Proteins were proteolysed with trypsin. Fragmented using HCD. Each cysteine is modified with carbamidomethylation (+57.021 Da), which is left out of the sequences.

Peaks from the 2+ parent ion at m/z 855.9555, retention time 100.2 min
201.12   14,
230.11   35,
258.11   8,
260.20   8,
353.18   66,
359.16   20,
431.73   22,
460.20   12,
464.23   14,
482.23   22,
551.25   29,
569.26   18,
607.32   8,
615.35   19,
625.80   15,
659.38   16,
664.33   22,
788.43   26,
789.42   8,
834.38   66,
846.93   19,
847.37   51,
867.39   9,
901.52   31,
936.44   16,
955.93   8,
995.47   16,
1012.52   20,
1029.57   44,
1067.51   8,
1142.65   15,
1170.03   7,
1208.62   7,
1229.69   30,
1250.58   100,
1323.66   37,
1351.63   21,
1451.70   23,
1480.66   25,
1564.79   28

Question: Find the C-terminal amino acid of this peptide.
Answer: K (lysine).

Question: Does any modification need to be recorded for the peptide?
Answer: Yes, the peptide bears cyclisation to pyroglutamate on the N-terminus.

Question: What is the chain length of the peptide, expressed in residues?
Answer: Residues: 14.

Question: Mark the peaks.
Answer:
260.20 y2 +LK
659.38 y5 +RDQ
788.43 y6 +E
901.52 y7 +I
1029.57 y8 +Q
1142.65 y9 +L
1229.69 y10 +S
615.35 y10 2+
353.18 b3 +(pyro)-QLQ
482.23 b4 +E
569.26 b5 +S
1208.62 b10
1323.66 b11 +D
1451.70 b12 +Q
1564.79 b13 +L
551.25 b5-H2O
664.33 b6-H2O
201.12 int(SL)
230.11 int(QE-CO)
258.11 int(QE)

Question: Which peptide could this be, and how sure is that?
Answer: (pyro)-QLQESLQIERDQLK, probability 0.99

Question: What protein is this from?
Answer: Centromere-associated protein E (CENPE, Q02224), residues 936 to 949.

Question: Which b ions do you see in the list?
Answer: b3, b4, b5, b10, b11, b12 and b13.